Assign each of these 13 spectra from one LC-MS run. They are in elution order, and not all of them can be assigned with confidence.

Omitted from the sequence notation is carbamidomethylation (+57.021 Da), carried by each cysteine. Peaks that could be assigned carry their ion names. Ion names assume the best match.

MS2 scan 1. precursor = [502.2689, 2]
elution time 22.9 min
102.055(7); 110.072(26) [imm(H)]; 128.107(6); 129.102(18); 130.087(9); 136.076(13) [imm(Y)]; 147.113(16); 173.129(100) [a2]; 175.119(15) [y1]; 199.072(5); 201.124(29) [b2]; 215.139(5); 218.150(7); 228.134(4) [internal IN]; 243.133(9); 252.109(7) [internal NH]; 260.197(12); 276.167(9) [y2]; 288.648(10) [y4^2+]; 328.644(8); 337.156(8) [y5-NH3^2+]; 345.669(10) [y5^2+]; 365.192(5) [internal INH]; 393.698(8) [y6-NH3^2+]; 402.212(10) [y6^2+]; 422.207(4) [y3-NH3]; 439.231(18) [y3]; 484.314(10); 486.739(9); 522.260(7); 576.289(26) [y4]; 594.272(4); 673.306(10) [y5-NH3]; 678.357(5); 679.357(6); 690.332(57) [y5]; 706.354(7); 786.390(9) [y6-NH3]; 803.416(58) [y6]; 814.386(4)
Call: SIINHYTR - 99%

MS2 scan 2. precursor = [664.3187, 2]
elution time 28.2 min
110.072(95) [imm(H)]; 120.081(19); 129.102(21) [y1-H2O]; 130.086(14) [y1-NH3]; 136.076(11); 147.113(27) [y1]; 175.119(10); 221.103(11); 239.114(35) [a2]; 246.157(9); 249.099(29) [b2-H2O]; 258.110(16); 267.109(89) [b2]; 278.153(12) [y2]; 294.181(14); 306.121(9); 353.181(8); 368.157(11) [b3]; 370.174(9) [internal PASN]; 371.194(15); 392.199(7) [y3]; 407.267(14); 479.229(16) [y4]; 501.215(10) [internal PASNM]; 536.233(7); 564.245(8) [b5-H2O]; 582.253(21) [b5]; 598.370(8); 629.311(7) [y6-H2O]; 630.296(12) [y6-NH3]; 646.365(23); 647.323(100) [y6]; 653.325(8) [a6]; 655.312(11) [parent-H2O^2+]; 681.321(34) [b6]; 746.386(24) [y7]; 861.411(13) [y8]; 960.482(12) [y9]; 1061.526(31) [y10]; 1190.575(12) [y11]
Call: HETVDVPASNMK - 99%

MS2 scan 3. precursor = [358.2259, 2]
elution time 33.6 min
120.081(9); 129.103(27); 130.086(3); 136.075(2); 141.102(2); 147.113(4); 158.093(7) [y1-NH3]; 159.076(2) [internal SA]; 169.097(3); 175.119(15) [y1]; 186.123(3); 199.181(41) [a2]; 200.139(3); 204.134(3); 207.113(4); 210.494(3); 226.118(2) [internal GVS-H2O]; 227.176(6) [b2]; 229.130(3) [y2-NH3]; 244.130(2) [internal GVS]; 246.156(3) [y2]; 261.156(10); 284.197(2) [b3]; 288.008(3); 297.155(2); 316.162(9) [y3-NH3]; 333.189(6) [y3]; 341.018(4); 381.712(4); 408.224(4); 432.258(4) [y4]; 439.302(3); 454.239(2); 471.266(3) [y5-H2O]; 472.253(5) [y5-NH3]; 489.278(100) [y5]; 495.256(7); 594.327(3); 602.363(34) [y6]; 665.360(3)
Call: ILGVSAR - 99%
Probable co-eluting peptide: IAKPAVSFGGK, charge 3, m/z 358.88; its peaks: y1 147.11; y2 204.13; y3 261.16; y4 408.22; y5 495.26; y6 594.33; y7 665.36

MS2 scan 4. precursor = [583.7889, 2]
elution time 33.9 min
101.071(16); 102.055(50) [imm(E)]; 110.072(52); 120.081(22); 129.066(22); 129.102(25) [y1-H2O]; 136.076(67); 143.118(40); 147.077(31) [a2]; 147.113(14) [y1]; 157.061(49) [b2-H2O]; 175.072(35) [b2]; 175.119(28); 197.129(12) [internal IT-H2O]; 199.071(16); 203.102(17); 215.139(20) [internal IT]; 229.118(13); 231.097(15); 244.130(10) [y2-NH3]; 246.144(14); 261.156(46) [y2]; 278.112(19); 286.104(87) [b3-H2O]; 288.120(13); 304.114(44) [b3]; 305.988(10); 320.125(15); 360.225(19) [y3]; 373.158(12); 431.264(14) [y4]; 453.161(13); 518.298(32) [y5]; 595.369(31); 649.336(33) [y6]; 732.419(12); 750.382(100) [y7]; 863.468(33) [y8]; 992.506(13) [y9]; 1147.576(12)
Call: SSEITMSAVNK - 99%

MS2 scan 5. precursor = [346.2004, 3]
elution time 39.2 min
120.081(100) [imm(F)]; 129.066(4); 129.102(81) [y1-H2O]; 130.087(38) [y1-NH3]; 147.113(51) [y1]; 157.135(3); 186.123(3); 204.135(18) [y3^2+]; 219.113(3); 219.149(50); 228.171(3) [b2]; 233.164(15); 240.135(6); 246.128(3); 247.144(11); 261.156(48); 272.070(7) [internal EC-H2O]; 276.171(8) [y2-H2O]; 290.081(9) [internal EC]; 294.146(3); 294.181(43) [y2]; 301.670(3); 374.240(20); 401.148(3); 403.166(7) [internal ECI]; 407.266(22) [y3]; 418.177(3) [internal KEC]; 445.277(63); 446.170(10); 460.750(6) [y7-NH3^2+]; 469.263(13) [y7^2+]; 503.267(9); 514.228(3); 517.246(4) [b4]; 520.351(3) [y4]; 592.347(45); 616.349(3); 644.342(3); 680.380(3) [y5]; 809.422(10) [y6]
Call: VKECILFK - 99%
Probable co-eluting peptide: VFALGGK, charge 2, m/z 346.21; its peaks: b2 247.14; y3 261.16; y4 374.24; y5 445.28; y6 592.35

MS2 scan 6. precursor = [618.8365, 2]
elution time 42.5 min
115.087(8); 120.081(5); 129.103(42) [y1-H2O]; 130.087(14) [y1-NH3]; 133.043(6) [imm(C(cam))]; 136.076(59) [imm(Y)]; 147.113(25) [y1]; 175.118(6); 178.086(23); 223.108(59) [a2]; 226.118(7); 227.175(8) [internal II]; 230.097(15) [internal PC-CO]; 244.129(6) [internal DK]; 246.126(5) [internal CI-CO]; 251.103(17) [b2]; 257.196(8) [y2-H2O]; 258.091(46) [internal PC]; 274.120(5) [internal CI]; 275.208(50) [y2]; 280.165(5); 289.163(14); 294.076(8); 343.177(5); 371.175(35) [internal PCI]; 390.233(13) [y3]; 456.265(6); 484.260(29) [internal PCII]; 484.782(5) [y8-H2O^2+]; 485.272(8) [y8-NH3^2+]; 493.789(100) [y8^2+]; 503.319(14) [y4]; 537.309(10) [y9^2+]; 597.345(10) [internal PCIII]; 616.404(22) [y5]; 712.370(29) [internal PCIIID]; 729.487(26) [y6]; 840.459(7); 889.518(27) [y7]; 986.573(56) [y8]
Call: YSPCIIIDKK - 99%

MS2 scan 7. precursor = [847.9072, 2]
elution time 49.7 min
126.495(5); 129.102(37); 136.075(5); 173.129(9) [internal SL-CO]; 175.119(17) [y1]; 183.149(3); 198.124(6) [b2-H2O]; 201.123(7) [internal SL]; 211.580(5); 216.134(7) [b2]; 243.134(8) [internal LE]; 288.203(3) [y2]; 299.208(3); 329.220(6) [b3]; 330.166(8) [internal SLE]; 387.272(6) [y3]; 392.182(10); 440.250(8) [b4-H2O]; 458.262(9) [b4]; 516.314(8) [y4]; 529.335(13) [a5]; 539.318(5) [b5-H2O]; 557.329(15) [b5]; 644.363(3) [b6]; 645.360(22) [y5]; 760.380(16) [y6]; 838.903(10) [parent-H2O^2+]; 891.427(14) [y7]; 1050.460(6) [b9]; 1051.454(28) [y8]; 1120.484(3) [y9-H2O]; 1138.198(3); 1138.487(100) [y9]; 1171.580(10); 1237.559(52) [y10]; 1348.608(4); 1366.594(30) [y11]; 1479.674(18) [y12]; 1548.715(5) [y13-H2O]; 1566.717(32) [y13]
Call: KSLEVSCMDEEVIR - 99%

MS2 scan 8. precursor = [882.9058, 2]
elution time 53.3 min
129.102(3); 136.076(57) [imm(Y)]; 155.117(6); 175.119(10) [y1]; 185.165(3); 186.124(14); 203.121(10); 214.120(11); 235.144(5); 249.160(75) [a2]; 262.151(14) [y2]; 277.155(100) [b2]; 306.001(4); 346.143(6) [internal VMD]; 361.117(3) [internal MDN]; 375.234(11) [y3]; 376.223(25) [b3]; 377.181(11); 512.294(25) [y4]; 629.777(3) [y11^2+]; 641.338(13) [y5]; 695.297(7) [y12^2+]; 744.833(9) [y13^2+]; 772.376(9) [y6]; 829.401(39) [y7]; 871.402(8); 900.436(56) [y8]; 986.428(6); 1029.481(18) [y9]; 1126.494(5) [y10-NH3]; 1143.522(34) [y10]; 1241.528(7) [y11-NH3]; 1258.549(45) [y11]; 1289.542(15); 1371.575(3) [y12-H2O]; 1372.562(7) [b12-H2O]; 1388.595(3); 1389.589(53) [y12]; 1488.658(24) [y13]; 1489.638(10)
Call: YLVMDNEAGMEHLSR - 99%
Probable co-eluting peptide: NVYVSTDDGTYGFNGR, charge 2, m/z 882.89; its peaks: b2 214.12; b3 377.18; y8 871.40; y9 986.43; y12 1289.54

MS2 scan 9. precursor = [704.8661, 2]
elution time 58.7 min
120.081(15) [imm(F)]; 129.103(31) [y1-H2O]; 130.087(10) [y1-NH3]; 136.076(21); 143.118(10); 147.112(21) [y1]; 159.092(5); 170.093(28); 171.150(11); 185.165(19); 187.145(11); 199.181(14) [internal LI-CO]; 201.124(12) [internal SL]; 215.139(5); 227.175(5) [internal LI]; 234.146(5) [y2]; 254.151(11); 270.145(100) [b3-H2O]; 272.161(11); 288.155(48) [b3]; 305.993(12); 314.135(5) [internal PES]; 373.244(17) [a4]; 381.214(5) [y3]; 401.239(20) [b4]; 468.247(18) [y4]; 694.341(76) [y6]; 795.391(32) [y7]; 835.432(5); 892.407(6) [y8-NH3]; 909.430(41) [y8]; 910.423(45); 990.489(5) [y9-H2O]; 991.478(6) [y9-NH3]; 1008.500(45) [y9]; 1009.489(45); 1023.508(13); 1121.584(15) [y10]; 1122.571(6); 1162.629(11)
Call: SSLIVNTPESFSK - 99%

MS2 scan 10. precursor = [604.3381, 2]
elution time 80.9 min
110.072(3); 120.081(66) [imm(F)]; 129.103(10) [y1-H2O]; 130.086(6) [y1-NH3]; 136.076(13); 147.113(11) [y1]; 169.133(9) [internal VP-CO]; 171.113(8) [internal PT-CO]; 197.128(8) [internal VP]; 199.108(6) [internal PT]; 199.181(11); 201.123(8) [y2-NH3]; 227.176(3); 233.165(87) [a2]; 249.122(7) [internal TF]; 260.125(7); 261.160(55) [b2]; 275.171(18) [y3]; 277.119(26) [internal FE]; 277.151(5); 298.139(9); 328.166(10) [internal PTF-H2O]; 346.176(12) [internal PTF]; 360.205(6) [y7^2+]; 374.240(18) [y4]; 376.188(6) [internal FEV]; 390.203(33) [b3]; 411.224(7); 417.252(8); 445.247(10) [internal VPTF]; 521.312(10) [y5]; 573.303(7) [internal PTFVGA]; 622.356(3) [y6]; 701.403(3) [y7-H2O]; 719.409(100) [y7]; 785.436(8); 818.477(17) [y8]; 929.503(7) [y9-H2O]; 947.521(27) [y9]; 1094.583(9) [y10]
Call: IFEVPTFVGAK - 99%

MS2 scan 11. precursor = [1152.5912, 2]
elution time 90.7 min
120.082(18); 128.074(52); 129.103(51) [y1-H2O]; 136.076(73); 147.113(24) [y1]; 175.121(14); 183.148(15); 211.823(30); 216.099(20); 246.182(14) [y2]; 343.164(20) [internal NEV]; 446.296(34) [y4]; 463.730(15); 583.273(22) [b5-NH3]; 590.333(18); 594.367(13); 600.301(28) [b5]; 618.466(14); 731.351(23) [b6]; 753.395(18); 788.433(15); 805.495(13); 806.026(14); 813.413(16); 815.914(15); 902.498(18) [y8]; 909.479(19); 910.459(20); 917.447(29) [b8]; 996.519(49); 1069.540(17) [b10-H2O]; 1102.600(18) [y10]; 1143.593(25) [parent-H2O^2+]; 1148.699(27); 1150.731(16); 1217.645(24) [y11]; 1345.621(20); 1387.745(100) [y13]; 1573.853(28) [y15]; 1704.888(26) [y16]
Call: KENEVMSVGLDTVNNVESLVK - 90%

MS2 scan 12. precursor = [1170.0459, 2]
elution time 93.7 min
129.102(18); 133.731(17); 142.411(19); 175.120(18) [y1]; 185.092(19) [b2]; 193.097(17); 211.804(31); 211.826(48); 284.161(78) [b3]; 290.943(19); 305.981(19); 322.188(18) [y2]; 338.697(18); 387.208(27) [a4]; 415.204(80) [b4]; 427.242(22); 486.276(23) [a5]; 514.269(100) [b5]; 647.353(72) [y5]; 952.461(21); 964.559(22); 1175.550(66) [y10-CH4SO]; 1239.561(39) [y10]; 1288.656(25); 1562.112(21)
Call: SPVMVVADGMIGQM(ox)MEPVEFR - 45%; SPVMVVADGMIGQMM(ox)EPVEFR - 40%
Same sequence; the site is what is uncertain.

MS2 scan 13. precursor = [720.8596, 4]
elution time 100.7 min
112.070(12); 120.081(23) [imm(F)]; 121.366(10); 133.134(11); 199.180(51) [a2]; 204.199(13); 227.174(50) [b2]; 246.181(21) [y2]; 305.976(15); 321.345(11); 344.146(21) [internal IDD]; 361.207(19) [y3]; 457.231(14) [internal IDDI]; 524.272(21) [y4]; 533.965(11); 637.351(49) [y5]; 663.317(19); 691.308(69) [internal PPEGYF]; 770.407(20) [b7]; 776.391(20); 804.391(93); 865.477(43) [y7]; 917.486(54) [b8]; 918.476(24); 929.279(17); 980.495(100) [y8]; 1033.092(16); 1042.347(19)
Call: LLPPEGYFIINGDDENIDDILYDVK - 90%

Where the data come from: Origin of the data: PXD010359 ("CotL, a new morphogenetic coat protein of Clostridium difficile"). The material is from Clostridioides difficile 630. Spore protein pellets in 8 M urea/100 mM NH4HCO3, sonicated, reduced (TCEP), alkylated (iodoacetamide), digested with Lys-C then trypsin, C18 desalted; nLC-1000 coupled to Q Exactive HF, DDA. Conditions of this sample: strain: 630; material: spores; extract: total spore proteins, urea 8 M. Proteins were subjected to digestion with trypsin. These are HCD spectra acquired on Q Exactive HF.